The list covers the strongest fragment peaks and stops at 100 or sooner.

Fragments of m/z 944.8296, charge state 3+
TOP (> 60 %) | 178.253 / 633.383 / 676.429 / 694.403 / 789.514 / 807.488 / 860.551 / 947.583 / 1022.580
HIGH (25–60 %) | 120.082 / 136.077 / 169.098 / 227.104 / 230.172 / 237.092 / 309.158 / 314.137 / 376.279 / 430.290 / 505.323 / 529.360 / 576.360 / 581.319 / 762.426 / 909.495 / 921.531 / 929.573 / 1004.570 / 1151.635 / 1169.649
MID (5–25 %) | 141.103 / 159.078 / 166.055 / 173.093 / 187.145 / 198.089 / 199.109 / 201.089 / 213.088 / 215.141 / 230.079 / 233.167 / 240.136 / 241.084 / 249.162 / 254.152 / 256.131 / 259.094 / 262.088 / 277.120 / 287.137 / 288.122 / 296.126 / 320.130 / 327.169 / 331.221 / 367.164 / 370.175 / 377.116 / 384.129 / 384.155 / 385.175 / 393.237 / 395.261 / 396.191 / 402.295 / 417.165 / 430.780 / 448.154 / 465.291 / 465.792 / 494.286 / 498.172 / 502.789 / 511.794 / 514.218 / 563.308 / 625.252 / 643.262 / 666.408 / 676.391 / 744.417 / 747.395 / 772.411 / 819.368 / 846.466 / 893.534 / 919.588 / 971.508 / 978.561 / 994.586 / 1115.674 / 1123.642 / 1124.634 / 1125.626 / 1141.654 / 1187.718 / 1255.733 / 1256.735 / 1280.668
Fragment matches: [(120.082, "immonium F"), (136.077, "immonium Y"), (166.055, "y1"), (173.093, "y2-64"), (230.079, "int. DGG"), (230.172, "tag ion"), (237.092, "y2"), (240.136, "int. PAA"), (256.131, "int. ASP"), (262.088, "int. GGM[+15.9949]"), (287.137, "int. TGQ"), (320.130, "y3-64"), (327.169, "int. ASPA"), (331.221, "b1"), (377.116, "int. DGGM[+15.9949]"), (384.129, "y3"), (402.295, "a2"), (430.290, "b2"), (498.172, "y5"), (529.360, "b3"), (676.429, "b4"), (789.514, "b5"), (860.551, "b6"), (919.588, "a7"), (929.573, "b7-18"), (947.583, "b7"), (1115.674, "b9"), (1255.733, "b11-18"), (1256.735, "b11-18 M+1")]
Call: [+229.1629]-TVVFLASPAASYITGQTLAVDGGM[+15.9949]AM[+15.9949]
Probability correct: 90%
Modified residues: a TMT 6/10/11-plex tag on the N-terminus, oxidation on M24 and oxidation on M26
Share of listed intensity explained: 36%
Species: Desulfitobacterium hafniense
Residues the ladder does not order: P8-A9, A10-D21
Likely also present: [+229.1629]-YTSLINTFPESAEELFEGAEK[+229.1629], 3+, precursor 945.17. Ions: y1 376.279, b2 494.286, y2 505.323, y3 576.360, b3 581.319, y4 633.383, b4 694.403, y5 762.426, b5 807.488, y6 909.495, b6 921.531, b7 1022.580, b8 1169.649, y9 1280.668

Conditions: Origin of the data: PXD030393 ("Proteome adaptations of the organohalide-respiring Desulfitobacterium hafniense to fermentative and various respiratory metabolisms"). Biological source: Desulfitobacterium hafniense DCB-2. Conditions of this sample: strain: DCB-2; material: cells; extract: OFF-Gel peptide fraction; fraction: 01. Proteins were proteolysed with trypsin. Instrument: Orbitrap Fusion Lumos, HCD.